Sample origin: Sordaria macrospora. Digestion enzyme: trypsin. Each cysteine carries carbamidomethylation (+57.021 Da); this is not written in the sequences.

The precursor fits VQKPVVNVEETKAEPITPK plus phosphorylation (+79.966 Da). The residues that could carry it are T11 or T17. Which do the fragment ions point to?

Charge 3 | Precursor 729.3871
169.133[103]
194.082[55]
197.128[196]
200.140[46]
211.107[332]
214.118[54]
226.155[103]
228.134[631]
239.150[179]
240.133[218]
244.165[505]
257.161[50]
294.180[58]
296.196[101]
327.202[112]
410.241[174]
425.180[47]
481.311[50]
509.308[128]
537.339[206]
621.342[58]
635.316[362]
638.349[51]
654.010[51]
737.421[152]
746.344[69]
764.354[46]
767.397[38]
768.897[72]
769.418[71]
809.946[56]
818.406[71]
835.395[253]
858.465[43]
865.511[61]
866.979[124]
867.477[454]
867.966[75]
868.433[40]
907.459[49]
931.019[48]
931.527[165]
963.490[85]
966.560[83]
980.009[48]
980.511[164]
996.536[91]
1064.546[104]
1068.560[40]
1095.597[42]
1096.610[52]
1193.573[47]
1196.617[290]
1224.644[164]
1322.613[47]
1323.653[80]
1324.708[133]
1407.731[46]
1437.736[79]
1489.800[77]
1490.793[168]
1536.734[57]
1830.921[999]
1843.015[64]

Evidence: y(3) at 425.180, y(5) at 635.316 and y(7) at 835.395. Fits T17. Does not fit T11. The modification is assigned to T17: VQKPVVNVEETKAEPIT(+79.97)PK.

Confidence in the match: 0.99
Peak annotations: 244.165 y(2), 425.180 y(3), 635.316 y(5), 764.354 y(6), 835.395 y(7), 963.490 y(8), 1064.546 y(9), 1193.573 y(10), 1322.613 y(11), 1830.921 y(16), 980.009 y(17)++, 228.134 b(2), 226.155 y(2)-H2O, 327.202 y(3)-H3PO4, 537.339 y(5)-H3PO4, 746.344 y(6)-H2O, 737.421 y(7)-H3PO4, 865.511 y(8)-H3PO4, 966.560 y(9)-H3PO4, 1095.597 y(10)-H3PO4, 1224.644 y(11)-H3PO4, 866.979 y(16)-H3PO4++, 907.459 y(16)-NH3++, 931.019 y(17)-H3PO4++, 211.107 b(2)-NH3, 200.140 a(2), 169.133 int PV-CO, 197.128 int PV, 214.118 int VN, 257.161 int QK, 296.196 int PVV, 410.241 int PVVN, 509.308 int PVVNV, 638.349 int PVVNVE, 1096.610 y(10)-H3PO4 iso1